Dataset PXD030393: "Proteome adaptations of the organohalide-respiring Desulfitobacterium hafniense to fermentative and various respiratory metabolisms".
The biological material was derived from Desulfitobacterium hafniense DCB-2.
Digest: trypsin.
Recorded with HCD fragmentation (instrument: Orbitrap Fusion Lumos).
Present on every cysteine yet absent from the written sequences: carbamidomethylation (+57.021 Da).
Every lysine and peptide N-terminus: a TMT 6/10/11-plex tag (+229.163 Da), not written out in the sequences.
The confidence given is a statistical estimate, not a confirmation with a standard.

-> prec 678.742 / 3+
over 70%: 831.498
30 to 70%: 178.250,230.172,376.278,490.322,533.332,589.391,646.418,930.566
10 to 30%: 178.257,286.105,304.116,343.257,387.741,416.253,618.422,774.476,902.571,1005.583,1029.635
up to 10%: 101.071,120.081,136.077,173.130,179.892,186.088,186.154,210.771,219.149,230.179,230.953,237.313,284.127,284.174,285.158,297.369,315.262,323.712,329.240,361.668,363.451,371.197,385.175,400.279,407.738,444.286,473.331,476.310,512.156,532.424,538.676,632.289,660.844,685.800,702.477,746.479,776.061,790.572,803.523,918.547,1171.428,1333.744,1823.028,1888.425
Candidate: VFGLQGVVSDTLVNK, 0.99
Mods: only the fixed ones
Species: Desulfitobacterium hafniense
Residues the ladder does not order: none
Peak annotations: b6 831.498 | y2 490.322 | y3 589.391 | whole tag 230.172 | b7 930.566 | y1 376.278 | b3 533.332 | b4 646.418 | b5 774.476 | int SDT 304.116 | a7 902.571 | b8 1029.635 | int SDT-H2O 286.105 | y7 1005.583 | a4 618.422 | y4 702.477 | y5 803.523 | b1 329.240 | y6 918.547 | a5 746.479 | Imm-Q 101.071 | b2 476.310 | int QG 186.088 | int QGV 285.158 | Imm-F 120.081